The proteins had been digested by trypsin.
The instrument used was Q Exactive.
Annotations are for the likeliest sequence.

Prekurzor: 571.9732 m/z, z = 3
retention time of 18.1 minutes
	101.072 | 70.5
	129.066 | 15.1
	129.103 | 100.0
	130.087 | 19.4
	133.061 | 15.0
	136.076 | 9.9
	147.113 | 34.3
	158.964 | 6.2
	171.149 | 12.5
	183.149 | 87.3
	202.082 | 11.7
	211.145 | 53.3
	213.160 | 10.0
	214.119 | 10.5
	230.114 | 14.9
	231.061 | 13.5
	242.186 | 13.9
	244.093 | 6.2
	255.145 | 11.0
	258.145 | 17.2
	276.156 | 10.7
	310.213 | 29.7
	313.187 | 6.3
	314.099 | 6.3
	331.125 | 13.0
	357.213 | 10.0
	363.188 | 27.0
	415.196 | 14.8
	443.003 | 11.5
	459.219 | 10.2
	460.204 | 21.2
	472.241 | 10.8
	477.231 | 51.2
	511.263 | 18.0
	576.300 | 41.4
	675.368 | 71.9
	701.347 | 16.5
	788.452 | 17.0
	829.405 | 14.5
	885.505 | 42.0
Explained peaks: 147.113 = y1+ +K, 276.156 = y2+ +E, 363.188 = y3+ +S, 477.231 = y4+ +N, 576.300 = y5+ +V, 675.368 = y6+ +V, 788.452 = y7+ +I, 885.505 = y8+ +P, 242.186 = b2+ +LK, 357.213 = b3+ +D, 472.241 = b4+ +D, 701.347 = b6+ +TQ, 829.405 = b7+ +Q, 129.103 = y1-H2O+, 130.087 = y1-NH3+, 258.145 = y2-H2O+, 459.219 = y4-H2O+, 460.204 = y4-NH3+, 230.114 = y4-H2O++, 183.149 = internal-PI-CO, 202.082 = internal-NS, 211.145 = internal-PI, 213.160 = internal-IV, 214.119 = internal-VN, 231.061 = internal-DD, 310.213 = internal-PIV, 313.187 = internal-VVN, 331.125 = internal-NSE, 101.072 = imm(Q)
Best hit: LKDDTQQPIVVNSEK
Conf.: near certain, 99%
Precursor error: +1.9 ppm
Intensity explained: 87%
Specificity: one end was not made by the enzyme
Residues whose order the peaks leave open: L1-K2, T5-Q6